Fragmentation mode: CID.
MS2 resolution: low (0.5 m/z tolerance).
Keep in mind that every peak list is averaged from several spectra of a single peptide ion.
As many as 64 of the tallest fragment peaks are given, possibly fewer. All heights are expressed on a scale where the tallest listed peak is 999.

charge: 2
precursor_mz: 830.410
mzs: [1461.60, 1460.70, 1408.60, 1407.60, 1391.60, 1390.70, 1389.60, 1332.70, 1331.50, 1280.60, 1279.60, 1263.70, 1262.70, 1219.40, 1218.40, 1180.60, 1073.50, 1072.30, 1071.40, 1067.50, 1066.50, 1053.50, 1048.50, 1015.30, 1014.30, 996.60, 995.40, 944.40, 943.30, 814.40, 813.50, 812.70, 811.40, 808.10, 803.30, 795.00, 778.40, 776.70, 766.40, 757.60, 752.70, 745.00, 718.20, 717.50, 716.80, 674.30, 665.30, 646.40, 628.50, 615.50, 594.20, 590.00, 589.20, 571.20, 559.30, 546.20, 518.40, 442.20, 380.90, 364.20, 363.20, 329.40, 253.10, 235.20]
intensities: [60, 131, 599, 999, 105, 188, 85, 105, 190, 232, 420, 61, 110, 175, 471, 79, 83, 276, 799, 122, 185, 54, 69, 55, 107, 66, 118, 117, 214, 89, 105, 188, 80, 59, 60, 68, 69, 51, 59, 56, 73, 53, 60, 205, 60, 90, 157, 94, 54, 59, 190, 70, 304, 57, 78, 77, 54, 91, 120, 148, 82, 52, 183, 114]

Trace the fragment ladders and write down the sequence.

The precursor sits at m/z 830.410 with charge 2+, so the neutral mass is 1658.805 Da.

Starting from water plus a proton (19.018), the y series reads from the C-terminus:
y 253.10: +234.08 = unidentified residues
y 380.90: +127.80 = K/Q
y 594.20: +213.30 = a gap that could be G + R, or N + V
y 665.30: +71.10 = A
y 943.30: +278.00 = a gap that could be D + Y, or F + M, or M + M(+15.99)
y 1014.30: +71.00 = A
y 1071.40: +57.10 = G
y 1218.40: +147.00 = F
y 1331.50: +113.10 = L/I
y 1460.70: +129.20 = E
What remains between the final y ion and the whole peptide (MH+)? 199.11 = a gap that could be A + K/Q

b-ion series, N-terminus onward, starting at 1.007 (a proton):
b 442.20: +441.19 = unidentified residues
b 589.20: +147.00 = F
b 646.40: +57.20 = G
b 717.50: +71.10 = A
b 995.40: +277.90 = a gap that could be D + Y, or F + M, or M + M(+15.99)
b 1066.50: +71.10 = A
b 1180.60: +114.10 = N
b 1279.60: +99.00 = V
b 1407.60: +128.00 = K/Q
From: last b ion; to: whole peptide (MH+ - H2O); difference: 234.20 = unidentified residues

These steps get as far as <199.11>ELFGA<277.90>ANV(K/Q)<234.08>, leaving the gaps open. Any L could be I.

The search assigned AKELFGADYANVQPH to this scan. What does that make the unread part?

Gap 199.11 -> AK (199.132)
Gap 277.90 -> DY (278.090)
Gap 234.08 -> PH (234.112)
Its calculated mass is 1658.805 Da, and the precursor gives 1658.805.

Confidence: 99%
Ion assignments: y2 (253.10), y3-H2O (363.20), y3-NH3 (364.20), y3 (380.90), b4 (442.20), b5-H2O (571.20), b5 (589.20), y5 (594.20), b6 (646.40), y6 (665.30), b7 (717.50), y14++ (795.00), y7-NH3 (811.40), y8 (943.30), y8 M+1 (944.40), b9 (995.40), b9 M+1 (996.60), y9 (1014.30), y9 M+1 (1015.30), b10-H2O (1048.50), y10-H2O (1053.50), b10 (1066.50), b10 M+1 (1067.50), y10 (1071.40), y10 M+1 (1072.30), b11 (1180.60), y11 (1218.40), y11 M+1 (1219.40), b12 (1279.60), b12 M+1 (1280.60), y12 (1331.50), y12 M+1 (1332.70), b13-H2O (1389.60), b13-NH3 (1390.70), b13-NH3 M+1 (1391.60), b13 (1407.60), b13 M+1 (1408.60), y13 (1460.70), y13 M+1 (1461.60)